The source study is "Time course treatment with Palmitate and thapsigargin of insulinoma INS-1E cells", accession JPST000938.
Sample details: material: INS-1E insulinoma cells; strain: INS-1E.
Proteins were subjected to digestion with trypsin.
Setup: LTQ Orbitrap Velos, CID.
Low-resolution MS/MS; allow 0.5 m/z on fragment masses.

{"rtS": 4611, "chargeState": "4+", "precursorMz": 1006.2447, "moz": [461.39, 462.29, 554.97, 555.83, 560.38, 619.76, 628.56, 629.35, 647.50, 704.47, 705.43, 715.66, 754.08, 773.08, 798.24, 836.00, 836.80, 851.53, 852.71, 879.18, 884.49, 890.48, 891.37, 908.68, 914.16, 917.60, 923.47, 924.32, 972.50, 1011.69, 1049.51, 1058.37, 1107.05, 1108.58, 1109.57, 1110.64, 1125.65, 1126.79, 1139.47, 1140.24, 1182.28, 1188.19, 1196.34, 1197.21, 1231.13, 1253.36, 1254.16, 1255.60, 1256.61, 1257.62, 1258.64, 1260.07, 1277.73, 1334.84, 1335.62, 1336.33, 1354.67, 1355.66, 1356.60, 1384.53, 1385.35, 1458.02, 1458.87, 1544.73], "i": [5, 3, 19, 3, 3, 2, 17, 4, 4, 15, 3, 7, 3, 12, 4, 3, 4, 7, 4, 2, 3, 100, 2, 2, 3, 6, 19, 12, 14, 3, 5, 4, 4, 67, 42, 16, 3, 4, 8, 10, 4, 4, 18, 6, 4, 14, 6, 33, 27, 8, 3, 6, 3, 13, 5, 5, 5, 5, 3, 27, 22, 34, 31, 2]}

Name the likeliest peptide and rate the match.
[iTRAQ8plex]-IM[Oxidation]K[iTRAQ8plex]EM[Oxidation]GVDPDQETYINYVFPC[Carbamidomethyl]FGSVQSAR
Chance of being right: 99%

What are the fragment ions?
y4 = 461.39; y10++ or b4-H2O++ = 554.97; y5 = 560.38; y11++ or b5-H2O++ = 628.56; y6 = 647.50; y7 = 704.47; y7 iso1 = 705.43; b7++ = 715.66; b8++ = 773.08; y8 = 851.53; y8 iso1 = 852.71; b10++ = 879.18; y9 = 1011.69; y10 = 1108.58; y10 iso1 = 1109.57; b4 = 1126.79; b15++ = 1196.34; b16++ = 1253.36; y11 = 1255.60; y11 iso1 = 1256.61; b17++ = 1334.84; y12 = 1354.67; y12 iso1 = 1355.66; b18++ = 1384.53; b19++ = 1458.02

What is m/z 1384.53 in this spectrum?
The signal at m/z 1384.53 is annotated b18++: the first 18 residues (IMKEMGVDPDQETYINYV), charge 2+.

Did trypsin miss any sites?
1 missed, following K3.

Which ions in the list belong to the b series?
b4, b7, b8, b10, b15, b16, b17, b18 and b19.